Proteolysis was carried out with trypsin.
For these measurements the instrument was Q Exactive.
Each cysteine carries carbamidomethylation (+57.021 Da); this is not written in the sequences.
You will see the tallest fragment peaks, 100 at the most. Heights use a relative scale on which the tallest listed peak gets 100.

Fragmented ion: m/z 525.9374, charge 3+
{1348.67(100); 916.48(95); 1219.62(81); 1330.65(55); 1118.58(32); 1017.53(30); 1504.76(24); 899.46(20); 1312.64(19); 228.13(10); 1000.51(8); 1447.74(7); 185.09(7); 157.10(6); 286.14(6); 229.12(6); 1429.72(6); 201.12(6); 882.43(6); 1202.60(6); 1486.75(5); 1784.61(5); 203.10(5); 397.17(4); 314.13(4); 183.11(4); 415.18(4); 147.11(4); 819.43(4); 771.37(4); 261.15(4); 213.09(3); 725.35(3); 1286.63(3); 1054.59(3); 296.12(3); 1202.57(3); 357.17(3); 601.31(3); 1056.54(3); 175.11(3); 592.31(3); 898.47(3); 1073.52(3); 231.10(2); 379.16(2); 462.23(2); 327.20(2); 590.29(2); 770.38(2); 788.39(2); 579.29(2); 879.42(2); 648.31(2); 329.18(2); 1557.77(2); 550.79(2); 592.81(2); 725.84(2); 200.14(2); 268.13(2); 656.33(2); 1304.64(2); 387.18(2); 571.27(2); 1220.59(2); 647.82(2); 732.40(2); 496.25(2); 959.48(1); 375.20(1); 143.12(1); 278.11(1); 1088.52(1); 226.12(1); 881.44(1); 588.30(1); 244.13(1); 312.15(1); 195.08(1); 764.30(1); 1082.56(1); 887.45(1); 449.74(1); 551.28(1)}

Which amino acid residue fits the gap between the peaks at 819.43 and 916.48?
The residue matching the gap of 97.05 is proline (P), residue mass 97.05.

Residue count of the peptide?
The peptide is 15 residues long.

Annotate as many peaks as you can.
147.11: y1; 261.15: y2; 375.20: y3; 462.23: y4; 590.29: y5; 732.40: y6; 819.43: y7; 916.48: y8; 1017.53: y9; 1118.58: y10; 1219.62: y11; 1348.67: y12; 1447.74: y13; 1504.76: y14; 228.13: b3; 357.17: b4; 244.13: y2-NH3; 898.47: y8-H2O; 899.46: y8-NH3; 449.74: y8-H2O++; 1000.51: y9-NH3; 550.79: y10-H2O++; 551.28: y10-NH3++; 1202.60: y11-NH3; 1330.65: y12-H2O; 1429.72: y13-H2O; 1486.75: y14-H2O; 200.14: a3; 329.18: a4; 157.10: internal GV; 175.11: internal TT-CO; 185.09: internal PS; 201.12: internal VE-CO; 203.10: internal TT; 213.09: internal ET-H2O; 229.12: internal VE; 231.10: internal ET; 268.13: internal GVE-H2O; 286.14: internal GVE; 327.20: internal PSK(+14.02); 387.18: internal GVET; 656.33: internal PSK(+14.02)QSN

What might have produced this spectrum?
AGVETTTPSK(+14.02)QSNNK
P(correct): 90%

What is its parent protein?
Immunoglobulin lambda constant 2 (IGLC2, P0DOY2), residues 51 to 65 (other genes whose proteins hold it: 1).

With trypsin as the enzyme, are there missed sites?
No, none.